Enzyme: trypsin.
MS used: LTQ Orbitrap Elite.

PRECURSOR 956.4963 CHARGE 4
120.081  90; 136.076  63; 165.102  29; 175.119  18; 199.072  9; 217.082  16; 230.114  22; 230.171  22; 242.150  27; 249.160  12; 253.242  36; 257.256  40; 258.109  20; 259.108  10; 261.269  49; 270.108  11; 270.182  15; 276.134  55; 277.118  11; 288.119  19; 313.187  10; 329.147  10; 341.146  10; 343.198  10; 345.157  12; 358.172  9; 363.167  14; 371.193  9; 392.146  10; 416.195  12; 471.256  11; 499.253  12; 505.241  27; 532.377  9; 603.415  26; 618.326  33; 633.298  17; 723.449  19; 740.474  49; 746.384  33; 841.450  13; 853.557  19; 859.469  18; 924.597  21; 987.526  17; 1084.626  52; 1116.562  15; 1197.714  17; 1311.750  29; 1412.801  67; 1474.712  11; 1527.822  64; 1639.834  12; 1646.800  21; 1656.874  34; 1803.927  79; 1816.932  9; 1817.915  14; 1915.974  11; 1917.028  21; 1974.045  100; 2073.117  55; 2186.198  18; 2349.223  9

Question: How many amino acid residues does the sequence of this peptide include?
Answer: The peptide has 33 residues.

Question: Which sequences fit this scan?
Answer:
#1 FQSAAIGALQEASEAYLVGLFEDTNLC[+57.0215]AIHAK[+229.1629]R (prob. 0.99)

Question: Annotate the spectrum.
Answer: 1974.045 y(15), 120.081 Imm-F, 1803.927 y(13), 1412.801 y(10), 1527.822 y(11), 136.076 Imm-Y, 2073.117 y(16), 276.134 b(2), 1084.626 y(7), 740.474 y(4), 1656.874 y(12), 746.384 b(8), 618.326 b(6), 1311.750 y(9), 242.150 internal-LQ, 505.241 b(5), 603.415 y(3), 230.171 intact tag, 230.114 internal-SAA, 1917.028 y(14), 924.597 y(6), 258.109 internal-QE, 723.449 y(4)-NH3, 853.557 y(5), 288.119 internal-EAS, 175.119 y(1), 2186.198 y(17), 859.469 b(9), 1197.714 y(8), 987.526 b(10), 217.082 internal-SE, 270.182 internal-LVG, 1116.562 b(11), 363.167 b(3), 841.450 b(9)-H2O, 1639.834 y(12)-NH3, 416.195 b(4)-H2O, 345.157 b(3)-H2O, 277.118 internal-FE, 270.108 internal-EAS-H2O, 1474.712 b(15), 329.147 internal-QEA, 259.108 b(2)-NH3, 343.198 internal-SAAI, 313.187 internal-ALQ, 392.146 internal-FED, 358.172 internal-QSAA, 532.377 y(2), 199.072 internal-SE-H2O, 371.193 internal-LQE

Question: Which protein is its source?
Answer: Histone H3.3 (HIST3H3, A0A096ZTQ0), residues 85 to 117.

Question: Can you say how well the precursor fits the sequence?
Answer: theoretical_mz=956.4976; error=-1.4 ppm.

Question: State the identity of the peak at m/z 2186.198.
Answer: The peak at m/z 2186.198 belongs to y(17), i.e. the last 17 residues (LVGLFEDTNLCAIHAKR), charge 1+.

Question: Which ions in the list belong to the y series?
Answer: y1, y2, y3, y4, y5, y6, y7, y8, y9, y10, y11, y12, y13, y14, y15, y16 and y17.